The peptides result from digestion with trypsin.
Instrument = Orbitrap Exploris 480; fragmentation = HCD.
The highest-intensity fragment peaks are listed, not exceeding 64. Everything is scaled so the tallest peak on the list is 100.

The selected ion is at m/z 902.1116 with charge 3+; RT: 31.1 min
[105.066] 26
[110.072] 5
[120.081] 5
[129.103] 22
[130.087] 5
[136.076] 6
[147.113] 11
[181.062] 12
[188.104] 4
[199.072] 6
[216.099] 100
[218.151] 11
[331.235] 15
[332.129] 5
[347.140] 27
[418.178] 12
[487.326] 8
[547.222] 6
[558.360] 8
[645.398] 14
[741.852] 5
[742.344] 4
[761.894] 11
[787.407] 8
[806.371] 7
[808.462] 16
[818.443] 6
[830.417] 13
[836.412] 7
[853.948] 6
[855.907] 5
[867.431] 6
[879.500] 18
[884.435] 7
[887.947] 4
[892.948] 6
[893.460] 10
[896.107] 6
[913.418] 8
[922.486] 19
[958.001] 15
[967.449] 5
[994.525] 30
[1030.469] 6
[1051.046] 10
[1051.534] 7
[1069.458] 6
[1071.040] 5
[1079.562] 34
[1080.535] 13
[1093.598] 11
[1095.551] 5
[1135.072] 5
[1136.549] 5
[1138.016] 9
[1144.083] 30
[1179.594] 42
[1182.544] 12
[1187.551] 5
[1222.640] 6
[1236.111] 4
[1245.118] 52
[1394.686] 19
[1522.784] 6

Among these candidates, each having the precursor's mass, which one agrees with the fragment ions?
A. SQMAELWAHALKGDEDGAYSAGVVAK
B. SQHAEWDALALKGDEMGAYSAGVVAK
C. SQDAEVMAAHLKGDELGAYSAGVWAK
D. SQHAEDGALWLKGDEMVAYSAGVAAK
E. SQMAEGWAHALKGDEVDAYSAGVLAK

The answer is SQMAEGWAHALKGDEVDAYSAGVLAK, option E. Ion matches (b and y): 11 for A, 6 for B, 4 for C, 4 for D and 36 for E.

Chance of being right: 0.99
Ion assignments:
m/z 110.07: immonium H
m/z 129.10: y1-18
m/z 130.09: y1-17
m/z 136.08: immonium Y
m/z 147.11: y1
m/z 188.10: a2
m/z 199.07: b2-17
m/z 216.10: b2
m/z 218.15: y2
m/z 331.24: y3
m/z 332.13: int. MAE
m/z 347.14: b3
m/z 418.18: b4
m/z 487.33: y5
m/z 547.22: b5
m/z 558.36: y6
m/z 645.40: y7
m/z 741.85: b14^2
m/z 761.89: y15^2
m/z 806.37: b15^2
m/z 808.46: y8
m/z 818.44: y16^2
m/z 830.42: y24^3
m/z 853.95: y17^2
m/z 855.91: b16^2
m/z 879.50: y9
m/z 896.11: prec-18^3
m/z 913.42: b17^2
m/z 922.49: y18^2
m/z 958.00: y19^2
m/z 994.53: y10
m/z 1030.47: b19^2
m/z 1051.05: y20^2
m/z 1069.46: b10
m/z 1071.04: y21-17^2
m/z 1079.56: y21^2
m/z 1093.60: y11
m/z 1135.07: y22-18^2
m/z 1138.02: b22^2
m/z 1144.08: y22^2
m/z 1179.59: y23^2
m/z 1182.54: b11
m/z 1187.55: b23^2
m/z 1222.64: y12
m/z 1236.11: y24-18^2
m/z 1245.12: y24^2
m/z 1394.69: y14
m/z 1522.78: y15